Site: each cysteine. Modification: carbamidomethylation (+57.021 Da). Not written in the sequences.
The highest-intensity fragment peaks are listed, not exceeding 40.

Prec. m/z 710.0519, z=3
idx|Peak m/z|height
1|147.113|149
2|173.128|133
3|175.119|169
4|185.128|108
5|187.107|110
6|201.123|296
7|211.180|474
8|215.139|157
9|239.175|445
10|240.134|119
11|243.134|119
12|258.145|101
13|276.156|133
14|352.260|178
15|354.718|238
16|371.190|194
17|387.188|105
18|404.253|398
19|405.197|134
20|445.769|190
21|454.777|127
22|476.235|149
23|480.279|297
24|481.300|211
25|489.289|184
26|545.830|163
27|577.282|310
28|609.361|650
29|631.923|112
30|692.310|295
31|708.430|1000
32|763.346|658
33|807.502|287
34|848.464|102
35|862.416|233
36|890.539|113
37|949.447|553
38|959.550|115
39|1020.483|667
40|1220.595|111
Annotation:
147.11 → y1
173.13 → VT-CO internal
185.13 → IA internal
187.11 → SV internal
201.12 → VT internal
211.18 → a2
215.14 → LE-CO internal
239.18 → b2
243.13 → LE internal
258.15 → y2-H2O
276.16 → y2
352.26 → b3
371.19 → LEQ internal
387.19 → y3-H2O
405.20 → y3
476.24 → y4
481.30 → b4
577.28 → y5
609.36 → b5
692.31 → y6
708.43 → b6
763.35 → y7
807.50 → b7
862.42 → y8
890.54 → b8-H2O
949.45 → y9
1020.48 → y10
1220.60 → y12
ID: (+26.02)-LVLEQVVTSIASVADTAEEK [0.85]; else something else [0.15]
PTMs: an acetaldehyde adduct on the N-terminus; Share of listed intensity explained: 78%; Bond coverage: 17 of 19; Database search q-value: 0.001; Stretches of unproven order: L1-V2, S9-I10

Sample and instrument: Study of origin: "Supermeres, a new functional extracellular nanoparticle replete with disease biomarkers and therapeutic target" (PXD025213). The sample was obtained from Homo sapiens. Proteins were cut into peptides with trypsin. The spectra come from Q Exactive Plus, and fragmentation was by HCD.